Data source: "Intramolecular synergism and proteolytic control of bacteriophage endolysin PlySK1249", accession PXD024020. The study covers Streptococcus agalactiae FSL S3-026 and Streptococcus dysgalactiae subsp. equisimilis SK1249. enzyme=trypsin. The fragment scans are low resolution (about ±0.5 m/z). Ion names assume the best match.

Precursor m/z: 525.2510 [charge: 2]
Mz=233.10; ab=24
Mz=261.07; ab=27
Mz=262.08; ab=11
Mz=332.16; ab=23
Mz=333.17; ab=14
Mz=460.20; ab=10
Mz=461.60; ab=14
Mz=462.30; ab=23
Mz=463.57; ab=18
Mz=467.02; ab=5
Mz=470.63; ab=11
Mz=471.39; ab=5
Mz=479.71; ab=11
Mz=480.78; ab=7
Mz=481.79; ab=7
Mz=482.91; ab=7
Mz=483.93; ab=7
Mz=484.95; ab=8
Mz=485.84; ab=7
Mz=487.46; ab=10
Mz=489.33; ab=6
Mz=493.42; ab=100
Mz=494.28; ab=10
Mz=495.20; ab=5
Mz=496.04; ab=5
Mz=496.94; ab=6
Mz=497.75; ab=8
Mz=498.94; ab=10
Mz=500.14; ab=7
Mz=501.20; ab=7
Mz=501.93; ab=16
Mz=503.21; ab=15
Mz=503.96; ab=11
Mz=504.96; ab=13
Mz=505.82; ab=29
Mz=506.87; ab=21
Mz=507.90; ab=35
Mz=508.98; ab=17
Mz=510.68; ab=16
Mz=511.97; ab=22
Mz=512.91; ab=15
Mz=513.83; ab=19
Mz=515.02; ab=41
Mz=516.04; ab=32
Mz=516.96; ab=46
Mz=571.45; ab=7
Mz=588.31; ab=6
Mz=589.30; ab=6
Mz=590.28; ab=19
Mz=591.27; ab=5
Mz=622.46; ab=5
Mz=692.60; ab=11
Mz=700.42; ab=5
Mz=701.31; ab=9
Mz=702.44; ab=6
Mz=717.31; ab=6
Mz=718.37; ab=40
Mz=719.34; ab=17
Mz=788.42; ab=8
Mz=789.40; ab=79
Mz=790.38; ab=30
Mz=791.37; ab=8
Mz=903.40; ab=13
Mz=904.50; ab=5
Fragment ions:
333.17,y3 +ADK
462.30,y4 +E
590.28,y5 +Q
718.37,y6 +Q
789.40,y7 +A
261.07,b2 +M[+15.9949]L
332.16,b3 +A
460.20,b4 +Q
588.31,b5 +Q
717.31,b6 +E
788.42,b7 +A
903.40,b8 +D
701.31,y6-NH3
233.10,a2
591.27,y5 isotope
719.34,y6 isotope
790.38,y7 isotope
904.50,b8 isotope
ID: M[+15.9949]LAQQEADK
Confidence: 0.99
Other possibilities: nothing close
Mods: oxidation on M1; Precursor mass error: +1.5 ppm; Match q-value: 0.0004